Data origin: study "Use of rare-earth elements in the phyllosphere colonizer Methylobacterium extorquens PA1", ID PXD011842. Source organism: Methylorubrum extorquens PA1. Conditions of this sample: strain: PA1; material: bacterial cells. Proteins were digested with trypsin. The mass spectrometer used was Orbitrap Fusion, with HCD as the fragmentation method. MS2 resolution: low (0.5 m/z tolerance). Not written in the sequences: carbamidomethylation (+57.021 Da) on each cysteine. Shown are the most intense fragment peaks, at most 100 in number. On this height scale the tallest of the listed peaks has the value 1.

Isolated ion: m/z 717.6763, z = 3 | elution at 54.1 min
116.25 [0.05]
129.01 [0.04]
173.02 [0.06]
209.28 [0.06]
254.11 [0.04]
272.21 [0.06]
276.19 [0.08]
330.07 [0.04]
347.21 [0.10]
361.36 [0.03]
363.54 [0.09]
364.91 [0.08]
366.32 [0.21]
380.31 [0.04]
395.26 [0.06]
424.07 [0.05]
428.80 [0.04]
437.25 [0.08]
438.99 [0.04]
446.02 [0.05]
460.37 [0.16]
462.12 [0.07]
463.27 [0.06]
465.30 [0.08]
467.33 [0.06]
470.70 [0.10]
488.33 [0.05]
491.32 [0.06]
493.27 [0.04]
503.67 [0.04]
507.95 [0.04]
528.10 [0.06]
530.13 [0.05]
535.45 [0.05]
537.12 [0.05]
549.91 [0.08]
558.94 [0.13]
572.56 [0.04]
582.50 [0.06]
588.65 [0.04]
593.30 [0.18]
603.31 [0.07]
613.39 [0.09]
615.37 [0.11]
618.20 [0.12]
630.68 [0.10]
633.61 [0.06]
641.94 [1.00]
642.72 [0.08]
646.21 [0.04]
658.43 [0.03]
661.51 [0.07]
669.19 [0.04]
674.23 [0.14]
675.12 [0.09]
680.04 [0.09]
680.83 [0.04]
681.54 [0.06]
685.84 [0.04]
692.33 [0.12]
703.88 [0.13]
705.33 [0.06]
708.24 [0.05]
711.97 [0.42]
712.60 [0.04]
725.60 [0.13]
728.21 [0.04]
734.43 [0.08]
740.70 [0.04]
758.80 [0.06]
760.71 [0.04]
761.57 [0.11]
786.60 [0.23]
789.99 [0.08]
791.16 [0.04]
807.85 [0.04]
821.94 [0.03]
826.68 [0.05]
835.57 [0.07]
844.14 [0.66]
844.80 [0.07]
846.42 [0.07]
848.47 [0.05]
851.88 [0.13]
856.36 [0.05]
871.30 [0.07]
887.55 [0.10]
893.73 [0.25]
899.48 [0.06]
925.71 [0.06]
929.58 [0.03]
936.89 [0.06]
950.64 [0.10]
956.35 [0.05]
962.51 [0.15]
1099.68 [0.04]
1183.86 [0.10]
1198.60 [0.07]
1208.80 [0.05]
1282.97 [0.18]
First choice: IDHVDGMTVEEAEHQIATR (99%)
Molecular formula: C89H143N27O33S | Precursor error: +0.4 ppm | Bonds covered: 12 of 18 | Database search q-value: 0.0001
Identified fragments:
276.19: y2 +TR
347.21: y3 +A
460.37: y4 +I
725.60: y6 +HQ
363.54: y6++
925.71: y8 +AE
528.10: y9++ +E
1183.86: y10 +E
1282.97: y11 +V
692.33: y12++ +T
786.60: y14++ +GM
844.14: y15++ +D
893.73: y16++ +V
366.32: b3 +IDH
465.30: b4 +V
950.64: b9-H2O
641.94: y11++ or y17+++
711.97: precursor-H2O+++